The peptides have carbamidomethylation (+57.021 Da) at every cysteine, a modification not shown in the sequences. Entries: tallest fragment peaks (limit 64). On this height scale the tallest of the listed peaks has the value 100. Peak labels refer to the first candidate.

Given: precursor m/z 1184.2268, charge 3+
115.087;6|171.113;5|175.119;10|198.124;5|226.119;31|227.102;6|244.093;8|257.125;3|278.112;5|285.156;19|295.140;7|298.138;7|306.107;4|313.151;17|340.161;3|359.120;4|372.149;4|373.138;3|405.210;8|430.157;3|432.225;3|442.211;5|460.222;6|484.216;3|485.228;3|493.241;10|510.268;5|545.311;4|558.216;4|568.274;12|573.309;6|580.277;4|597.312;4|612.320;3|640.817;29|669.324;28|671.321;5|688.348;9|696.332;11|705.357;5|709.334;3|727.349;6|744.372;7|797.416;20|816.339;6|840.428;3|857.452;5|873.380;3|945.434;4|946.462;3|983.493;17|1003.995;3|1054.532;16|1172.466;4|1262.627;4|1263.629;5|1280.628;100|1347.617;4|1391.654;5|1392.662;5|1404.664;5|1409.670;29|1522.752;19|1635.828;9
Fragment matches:
mz,ion
175.119,y1 +R
405.210,y3 +TE
568.274,y4 +Y
669.324,y5 +T
797.416,y6 +K
983.493,y7 +W
1054.532,y8 +A
1280.628,y10 +PE
640.817,y10^2
1409.670,y11 +E
1522.752,y12 +L
1635.828,y13 +L
1003.995,y16^2 +DQQ
1347.617,y22^2
171.113,b2 +LG
285.156,b3 +N
510.268,b5 +PQ
744.372,b7 +SF
857.452,b8 +L
1262.627,y10-H2O
1391.654,y11-H2O
696.332,y11-H2O^2
493.241,b5-NH3
580.277,b6-NH3
727.349,b7-NH3
840.428,b8-NH3
198.124,internal-PQ-CO
226.119,internal-PQ
227.102,internal-EP
244.093,internal-DQ
257.125,internal-QQ
295.140,internal-PQS-H2O
298.138,internal-PEA
313.151,internal-PQS
340.161,internal-NPQ
359.120,internal-DDQ
372.149,internal-DQQ
373.138,internal-DQE
430.157,internal-ADDQ
460.222,internal-PQSF
484.216,internal-PEAW
1263.629,y10-H2O isotope
1392.662,y11-H2O isotope
Suggested sequence: LGNPQSFLDQEEADDQQLLEPEAWKTYTER
Chance of being right: 0.99
PTMs: none; Chemical formula: C155H232N40O56; Theoretical neutral mass: 3549.6536 Da; Mass error: +1.4 ppm; Explained intensity: 84%; Observed mass: 3549.659 Da; Stretches of unproven order: L1-G2, P4-Q5, S6-F7, D9-D14, D15-Q17, P21-E22, T28-E29

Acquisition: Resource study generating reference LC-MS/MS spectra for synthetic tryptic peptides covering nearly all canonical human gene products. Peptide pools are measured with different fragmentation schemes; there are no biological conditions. Sample details: run type: standard. Fragmentation was done with HCD. Origin: chemical peptide synthesis.